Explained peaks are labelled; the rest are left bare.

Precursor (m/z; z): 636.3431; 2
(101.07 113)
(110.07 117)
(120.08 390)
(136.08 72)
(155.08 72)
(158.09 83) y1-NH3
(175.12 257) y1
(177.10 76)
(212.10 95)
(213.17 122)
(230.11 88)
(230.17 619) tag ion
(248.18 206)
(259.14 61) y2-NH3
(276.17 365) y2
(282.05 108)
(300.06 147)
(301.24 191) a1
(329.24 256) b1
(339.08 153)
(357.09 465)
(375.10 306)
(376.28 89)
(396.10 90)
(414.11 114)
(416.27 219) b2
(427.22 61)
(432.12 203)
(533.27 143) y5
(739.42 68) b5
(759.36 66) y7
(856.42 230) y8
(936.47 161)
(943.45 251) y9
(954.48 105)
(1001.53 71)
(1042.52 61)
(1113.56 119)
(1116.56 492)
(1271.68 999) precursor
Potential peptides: {"[+229.1629]-VSPPEGAETR": 0.99}
Modified residues: a TMT 6/10/11-plex tag on the N-terminus; Precursor mass error: -0.3 ppm; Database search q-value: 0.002; From protein: SURP and G-patch domain-containing protein 1 (SUGP1, Q8IWZ8); Residues: 180-189; Species: Homo sapiens

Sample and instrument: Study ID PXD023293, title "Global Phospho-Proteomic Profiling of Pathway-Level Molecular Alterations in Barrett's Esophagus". Sample source (organism): Homo sapiens. Sample details: material: esophageal biopsy; multiplexed: Barrett's esophagus, paired adjacent normal and non-Barrett's control biopsies. The peptides result from digestion with trypsin. Recorded on Q Exactive HF-X. Multiply charged fragments may be listed at their singly charged m/z, since the data were charge-deconvoluted.